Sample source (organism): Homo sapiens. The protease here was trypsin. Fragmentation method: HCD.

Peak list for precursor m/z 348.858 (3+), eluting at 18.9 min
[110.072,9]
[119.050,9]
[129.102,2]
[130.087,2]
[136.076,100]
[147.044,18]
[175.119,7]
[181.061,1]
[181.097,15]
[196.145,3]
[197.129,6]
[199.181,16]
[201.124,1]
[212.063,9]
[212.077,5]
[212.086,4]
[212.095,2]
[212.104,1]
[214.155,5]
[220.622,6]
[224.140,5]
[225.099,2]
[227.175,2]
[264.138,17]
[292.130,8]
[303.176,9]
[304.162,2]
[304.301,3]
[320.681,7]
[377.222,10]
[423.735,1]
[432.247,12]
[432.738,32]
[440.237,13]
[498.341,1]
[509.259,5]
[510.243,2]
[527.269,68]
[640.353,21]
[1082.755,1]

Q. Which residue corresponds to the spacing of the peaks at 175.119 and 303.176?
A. Peak-to-peak difference 128.057; matches glutamine (Q), residue mass 128.059.

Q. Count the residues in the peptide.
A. A total of 8 residues.

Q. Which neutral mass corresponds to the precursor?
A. Mass (neutral) 1043.552 Da, computed as (m/z − 1.00728) × 3.

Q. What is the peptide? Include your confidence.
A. YQLISHQR
Est. probability: 99%

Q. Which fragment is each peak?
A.
136.08  immonium Y
527.27  y4
432.74  y7-NH3(2+)
640.35  y5
264.14  y4(2+)
199.18  int LI-CO
440.24  y3
432.25  y7-H2O(2+)
377.22  y6(2+)
303.18  y2
110.07  immonium H
292.13  b2
175.12  y1
320.68  y5(2+)
220.62  y3(2+)
509.26  y4-H2O
227.18  int LI
510.24  y4-NH3
225.10  int SH
201.12  int IS

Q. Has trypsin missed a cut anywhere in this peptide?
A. No missed cleavages.

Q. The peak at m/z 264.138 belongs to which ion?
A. At m/z 264.138: y4(2+), corresponding to the last 4 residues (SHQR), charge 2+.